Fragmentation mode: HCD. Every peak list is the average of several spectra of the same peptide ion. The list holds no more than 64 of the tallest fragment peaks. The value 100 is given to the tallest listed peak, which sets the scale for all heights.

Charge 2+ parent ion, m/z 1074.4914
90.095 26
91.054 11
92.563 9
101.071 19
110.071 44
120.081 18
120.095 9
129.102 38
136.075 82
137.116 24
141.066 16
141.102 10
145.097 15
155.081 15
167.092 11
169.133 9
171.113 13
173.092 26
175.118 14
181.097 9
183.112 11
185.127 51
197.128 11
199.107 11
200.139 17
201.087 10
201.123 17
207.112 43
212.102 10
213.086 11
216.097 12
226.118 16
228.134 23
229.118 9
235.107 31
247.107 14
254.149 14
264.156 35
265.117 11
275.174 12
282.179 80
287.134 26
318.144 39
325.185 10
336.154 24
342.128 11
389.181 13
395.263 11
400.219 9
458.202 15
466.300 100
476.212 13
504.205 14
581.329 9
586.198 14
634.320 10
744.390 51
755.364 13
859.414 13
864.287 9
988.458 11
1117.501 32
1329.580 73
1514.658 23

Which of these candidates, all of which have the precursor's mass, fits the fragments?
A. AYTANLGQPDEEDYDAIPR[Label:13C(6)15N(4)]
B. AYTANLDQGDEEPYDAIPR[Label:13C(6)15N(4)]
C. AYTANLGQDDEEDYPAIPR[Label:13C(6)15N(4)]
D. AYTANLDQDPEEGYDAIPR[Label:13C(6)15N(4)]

A

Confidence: 99%
Peak labels:
- 101.071: imm Q
- 136.075: imm Y
- 145.097: int. TA-CO
- 155.081: int. TA-H2O
- 171.113: int. LG
- 173.092: int. TA
- 185.127: y1
- 200.139: int. NL-CO
- 207.112: a2
- 213.086: int. PD
- 226.118: int. QP
- 228.134: int. NL
- 235.107: b2
- 247.107: int. YT-H2O
- 265.117: int. YT
- 282.179: y2
- 287.134: int. TAN
- 318.144: b3-H2O
- 336.154: b3
- 342.128: int. PDE
- 389.181: b4-H2O
- 395.263: y3
- 400.219: int. TANL
- 466.300: y4
- 504.205: b5-NH3
- 581.329: y5
- 586.198: int. PDEED
- 634.320: b6
- 744.390: y6
- 859.414: y7
- 988.458: y8
- 1117.501: y9
- 1329.580: y11
- 1514.658: y13